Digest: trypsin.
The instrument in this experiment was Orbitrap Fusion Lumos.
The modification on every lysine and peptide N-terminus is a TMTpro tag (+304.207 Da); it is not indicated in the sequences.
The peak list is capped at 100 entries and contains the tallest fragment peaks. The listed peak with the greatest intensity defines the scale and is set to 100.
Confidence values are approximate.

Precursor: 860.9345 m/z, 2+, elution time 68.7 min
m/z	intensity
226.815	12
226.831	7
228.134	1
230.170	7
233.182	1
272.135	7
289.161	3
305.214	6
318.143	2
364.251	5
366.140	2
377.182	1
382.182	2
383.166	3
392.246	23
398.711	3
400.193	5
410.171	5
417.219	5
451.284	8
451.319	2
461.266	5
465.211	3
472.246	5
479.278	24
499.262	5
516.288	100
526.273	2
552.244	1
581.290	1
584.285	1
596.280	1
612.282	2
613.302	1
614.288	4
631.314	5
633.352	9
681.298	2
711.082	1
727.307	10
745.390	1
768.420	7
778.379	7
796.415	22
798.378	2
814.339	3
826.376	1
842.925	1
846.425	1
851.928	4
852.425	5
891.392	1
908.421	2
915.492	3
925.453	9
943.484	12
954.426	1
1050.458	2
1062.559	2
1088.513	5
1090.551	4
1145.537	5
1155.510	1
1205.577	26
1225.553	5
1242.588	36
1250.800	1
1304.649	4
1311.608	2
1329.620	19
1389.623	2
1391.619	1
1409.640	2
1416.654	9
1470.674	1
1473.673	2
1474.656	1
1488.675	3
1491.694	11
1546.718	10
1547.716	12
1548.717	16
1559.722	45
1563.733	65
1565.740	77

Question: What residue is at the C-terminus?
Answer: It is arginine (R).

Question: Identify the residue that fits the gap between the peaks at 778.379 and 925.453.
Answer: The distance between the peaks is 147.074, which fits the residue mass of phenylalanine (F), 147.068.

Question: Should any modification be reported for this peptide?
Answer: No modifications to list.

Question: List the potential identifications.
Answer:
1. SSPGYFFDVQNR, 99%

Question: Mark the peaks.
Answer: 228.134 -> VQ internal, 272.135 -> y(2)-NH3, 289.161 -> y(2), 305.214 -> cleaved tag, 318.143 -> PGY internal, 364.251 -> a(1), 392.246 -> b(1), 400.193 -> y(3)-NH3, 410.171 -> FFD internal, 417.219 -> y(3), 451.284 -> a(2), 461.266 -> b(2)-H2O, 465.211 -> PGYF internal, 479.278 -> b(2), 499.262 -> y(4)-NH3, 516.288 -> y(4), 612.282 -> PGYFF internal, 613.302 -> y(5)-H2O, 614.288 -> y(5)-NH3, 631.314 -> y(5), 633.352 -> b(4), 727.307 -> PGYFFD internal, 768.420 -> a(5), 778.379 -> y(6), 796.415 -> b(5), 851.928 -> precursor-H2O++, 852.425 -> precursor-NH3++, 908.421 -> y(7)-NH3, 915.492 -> a(6), 925.453 -> y(7), 943.484 -> b(6), 1062.559 -> a(7), 1088.513 -> y(8), 1090.551 -> b(7), 1145.537 -> y(9), 1205.577 -> b(8), 1225.553 -> y(10)-NH3, 1242.588 -> y(10), 1304.649 -> b(9), 1311.608 -> y(11)-H2O, 1329.620 -> y(11)

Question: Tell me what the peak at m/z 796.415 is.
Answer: The signal at m/z 796.415 corresponds to b(5), namely the first 5 residues (SSPGY), charge 1+.

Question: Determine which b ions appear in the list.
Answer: b1, b2, b4, b5, b6, b7, b8 and b9.